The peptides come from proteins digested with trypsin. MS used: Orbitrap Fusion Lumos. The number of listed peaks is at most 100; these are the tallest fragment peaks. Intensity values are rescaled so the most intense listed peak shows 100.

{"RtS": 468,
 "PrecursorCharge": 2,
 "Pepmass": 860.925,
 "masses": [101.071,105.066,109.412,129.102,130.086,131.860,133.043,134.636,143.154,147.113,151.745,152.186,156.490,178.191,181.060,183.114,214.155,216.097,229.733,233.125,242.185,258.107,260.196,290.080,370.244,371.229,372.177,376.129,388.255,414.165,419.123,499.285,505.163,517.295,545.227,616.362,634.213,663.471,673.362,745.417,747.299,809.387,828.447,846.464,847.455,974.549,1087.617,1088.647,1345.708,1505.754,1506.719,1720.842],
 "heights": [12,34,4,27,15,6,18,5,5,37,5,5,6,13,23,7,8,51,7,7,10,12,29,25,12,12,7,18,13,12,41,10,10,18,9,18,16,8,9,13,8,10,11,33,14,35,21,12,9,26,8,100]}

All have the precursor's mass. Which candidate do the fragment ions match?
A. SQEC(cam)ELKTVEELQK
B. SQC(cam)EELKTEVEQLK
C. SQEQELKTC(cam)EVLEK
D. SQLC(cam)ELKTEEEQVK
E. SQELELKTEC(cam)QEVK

Option B. Totals of matched b and y ions: 12 for A, 17 for B, 3 for C, 3 for D and 4 for E.

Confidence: firm, 99%
What each peak is: 101.07 is imm Q, 129.10 is y1-H2O, 130.09 is y1-NH3, 133.04 is imm C(cam), 147.11 is y1, 216.10 is b2, 242.19 is y2-H2O, 258.11 is EQ internal, 260.20 is y2, 290.08 is C(cam)E internal, 370.24 is y3-H2O, 371.23 is y3-NH3, 372.18 is EEL internal, 376.13 is b3, 388.26 is y3, 419.12 is C(cam)EE internal, 499.29 is y4-H2O, 505.16 is b4, 517.30 is y4, 616.36 is y5, 634.21 is b5, 673.36 is y11²⁺, 745.42 is y6, 747.30 is b6, 828.45 is y7-H2O, 846.46 is y7, 974.55 is y8, 1087.62 is y9, 1345.71 is y11, 1505.75 is y12, 1720.84 is precursor